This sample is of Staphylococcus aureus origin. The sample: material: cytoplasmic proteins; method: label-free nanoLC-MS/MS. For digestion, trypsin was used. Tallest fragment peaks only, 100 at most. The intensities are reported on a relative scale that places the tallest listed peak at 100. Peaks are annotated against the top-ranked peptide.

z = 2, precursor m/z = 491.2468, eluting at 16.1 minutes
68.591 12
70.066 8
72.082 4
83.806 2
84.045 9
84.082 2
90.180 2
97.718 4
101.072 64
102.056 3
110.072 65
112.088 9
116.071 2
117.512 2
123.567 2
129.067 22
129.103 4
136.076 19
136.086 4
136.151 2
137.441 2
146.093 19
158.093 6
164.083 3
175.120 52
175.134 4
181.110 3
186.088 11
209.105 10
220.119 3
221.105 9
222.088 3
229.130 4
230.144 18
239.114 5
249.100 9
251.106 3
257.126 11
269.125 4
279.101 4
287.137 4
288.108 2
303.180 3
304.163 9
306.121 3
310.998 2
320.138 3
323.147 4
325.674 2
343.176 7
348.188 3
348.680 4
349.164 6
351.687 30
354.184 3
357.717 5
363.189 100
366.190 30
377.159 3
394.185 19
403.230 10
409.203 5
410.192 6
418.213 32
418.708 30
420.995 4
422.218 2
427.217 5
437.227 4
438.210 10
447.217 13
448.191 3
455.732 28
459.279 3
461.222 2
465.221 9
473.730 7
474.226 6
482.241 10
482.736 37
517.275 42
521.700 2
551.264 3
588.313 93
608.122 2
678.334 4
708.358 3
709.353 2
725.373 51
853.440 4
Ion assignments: y1 +R 175.12 | y2 +E 304.16 | y3 +V 403.23 | y4 +N 517.28 | y5 +A 588.31 | y6 +H 725.37 | y6++ 363.19 | y7++ +Q 427.22 | y8++ +G 455.73 | b2 +AG 129.07 | b3 +Q 257.13 | b4 +H 394.19 | b5 +A 465.22 | b7 +NV 678.33 | y1-NH3 158.09 | y2-NH3 287.14 | y6-H2O++ 354.18 | y7-H2O++ 418.21 | y7-NH3++ 418.71 | b3-H2O 239.11 | b4-NH3 377.16 | b5-H2O 447.22 | b5-NH3 448.19 | a2 101.07 | a3 229.13 | a4 366.19 | a5 437.23 | precursor-H2O++ 482.24 | precursor-NH3++ 482.74 | internal HA-CO 181.11 | internal GQ 186.09 | internal HA 209.11 | internal GQH 323.15 | internal HANV 422.22 | imm(V) 72.08 | imm(E-H2O) 84.05 | imm(E) 102.06 | imm(H) 110.07 | imm(R-NH3) 112.09
Putative peptide: AGQHANVER (prob. 0.99)
Modified residues: none
Mass error: +0.3 ppm
Explained intensity: 75%
Residues the ladder does not order: none